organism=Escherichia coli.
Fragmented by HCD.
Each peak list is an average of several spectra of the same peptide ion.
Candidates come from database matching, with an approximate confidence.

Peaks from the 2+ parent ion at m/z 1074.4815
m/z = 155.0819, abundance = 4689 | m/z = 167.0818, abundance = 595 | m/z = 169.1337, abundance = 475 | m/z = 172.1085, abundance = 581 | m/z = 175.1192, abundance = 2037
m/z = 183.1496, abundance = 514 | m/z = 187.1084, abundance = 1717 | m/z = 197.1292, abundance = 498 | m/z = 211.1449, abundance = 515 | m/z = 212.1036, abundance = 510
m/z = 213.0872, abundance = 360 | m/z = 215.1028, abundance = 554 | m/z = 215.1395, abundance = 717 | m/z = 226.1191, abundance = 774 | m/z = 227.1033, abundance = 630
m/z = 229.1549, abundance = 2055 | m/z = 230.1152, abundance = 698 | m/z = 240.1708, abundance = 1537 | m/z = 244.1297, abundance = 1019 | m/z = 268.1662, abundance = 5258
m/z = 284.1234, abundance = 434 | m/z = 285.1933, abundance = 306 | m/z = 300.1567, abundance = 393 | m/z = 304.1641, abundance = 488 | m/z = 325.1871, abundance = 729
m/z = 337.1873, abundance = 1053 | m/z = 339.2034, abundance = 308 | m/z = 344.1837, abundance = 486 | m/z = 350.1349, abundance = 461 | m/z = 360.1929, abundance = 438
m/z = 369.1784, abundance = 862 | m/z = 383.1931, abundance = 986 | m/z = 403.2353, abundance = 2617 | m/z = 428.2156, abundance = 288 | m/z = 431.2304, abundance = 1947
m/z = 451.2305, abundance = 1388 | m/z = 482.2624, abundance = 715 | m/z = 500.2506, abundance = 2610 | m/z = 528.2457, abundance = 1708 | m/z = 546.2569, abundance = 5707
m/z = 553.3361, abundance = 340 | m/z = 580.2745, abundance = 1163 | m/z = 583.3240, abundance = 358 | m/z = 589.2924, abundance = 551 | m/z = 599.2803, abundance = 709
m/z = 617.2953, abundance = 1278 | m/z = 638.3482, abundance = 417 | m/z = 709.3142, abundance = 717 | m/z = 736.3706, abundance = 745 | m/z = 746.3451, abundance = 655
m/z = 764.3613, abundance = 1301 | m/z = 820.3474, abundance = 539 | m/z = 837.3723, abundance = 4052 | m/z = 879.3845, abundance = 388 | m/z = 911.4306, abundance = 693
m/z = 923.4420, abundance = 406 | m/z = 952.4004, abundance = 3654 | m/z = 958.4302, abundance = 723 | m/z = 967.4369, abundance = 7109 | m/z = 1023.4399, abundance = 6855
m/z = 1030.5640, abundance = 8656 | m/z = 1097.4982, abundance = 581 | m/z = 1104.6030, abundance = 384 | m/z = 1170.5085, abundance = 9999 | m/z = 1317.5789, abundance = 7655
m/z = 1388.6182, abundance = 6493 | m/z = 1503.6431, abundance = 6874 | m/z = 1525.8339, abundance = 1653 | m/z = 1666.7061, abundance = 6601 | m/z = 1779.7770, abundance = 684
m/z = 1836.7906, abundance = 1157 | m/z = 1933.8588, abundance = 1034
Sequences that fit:
1. DVPGLYDAFFADQEEFER: 99%
Modifications: none; Share of listed intensity explained: 69%; Bond coverage: 15 of 17; Protein match: Ribonucleoside-diphosphate reductase 1 subunit alpha (nrdA, P00452); Residues: 360-377
Fragment ions: 175.12 = y1, 304.16 = y2, 451.23 = y3, 580.27 = y4, 709.31 = y5, 837.37 = y6, 952.40 = y7, 1023.44 = y8, 1170.51 = y9, 1317.58 = y10, 1388.62 = y11, 1503.64 = y12, 1666.71 = y13, 1779.78 = y14, 1933.86 = y16, 967.44 = y16++, 215.10 = b2, 369.18 = b4, 482.26 = b5, 820.35 = y6-NH3, 958.43 = y16-H2O++, 187.11 = a2, 155.08 = internal PG, 169.13 = internal VP-CO, 197.13 = internal VP, 268.17 = internal PGL, 350.13 = internal YDA, 431.23 = internal PGLY, 546.26 = internal PGLYD, 617.30 = internal PGLYDA